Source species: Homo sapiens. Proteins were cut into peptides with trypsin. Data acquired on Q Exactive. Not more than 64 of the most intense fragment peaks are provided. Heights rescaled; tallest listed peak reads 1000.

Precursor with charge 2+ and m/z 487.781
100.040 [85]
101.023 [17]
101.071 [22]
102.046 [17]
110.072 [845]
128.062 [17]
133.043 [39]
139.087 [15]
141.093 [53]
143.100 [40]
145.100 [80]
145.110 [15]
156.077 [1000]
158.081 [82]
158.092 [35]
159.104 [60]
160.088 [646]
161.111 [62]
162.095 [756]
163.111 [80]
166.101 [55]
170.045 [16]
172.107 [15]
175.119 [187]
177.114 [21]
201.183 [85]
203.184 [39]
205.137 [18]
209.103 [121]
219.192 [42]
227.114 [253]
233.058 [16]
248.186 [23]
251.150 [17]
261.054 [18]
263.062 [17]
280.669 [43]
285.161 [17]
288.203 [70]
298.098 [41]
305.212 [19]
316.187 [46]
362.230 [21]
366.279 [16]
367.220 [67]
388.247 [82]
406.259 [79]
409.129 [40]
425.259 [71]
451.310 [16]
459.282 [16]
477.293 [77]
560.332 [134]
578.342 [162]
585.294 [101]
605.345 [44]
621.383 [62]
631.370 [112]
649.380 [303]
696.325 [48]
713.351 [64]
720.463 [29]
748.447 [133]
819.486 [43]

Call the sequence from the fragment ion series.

Precursor neutral mass is 973.547 Da (m/z 487.781, charge state 2+).

Start at 1.007 (a proton) and follow the b series from the N-terminus:
b1 406.259: +405.252 = T with the terminal +304.21
b2 477.293: +71.034 = A
b3 578.342: +101.049 = T
b4 649.380: +71.038 = A
b5 748.447: +99.067 = V
b6 819.486: +71.039 = A
End of the b ladder to MH+ - H2O: 137.06 = H

Matched to [iTRAQ8plex]-TATAVAH, 973.550 Da calc.

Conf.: 0.99
Peak annotations:
mz,ion
156.077,y1
227.114,y2
406.259,b1
477.293,b2
578.342,b3
649.380,b4
748.447,b5
819.486,b6
209.103,y2-H2O
459.282,b2-H2O
560.332,b3-H2O
631.370,b4-H2O
621.383,a4
110.072,imm H
305.212,tag ion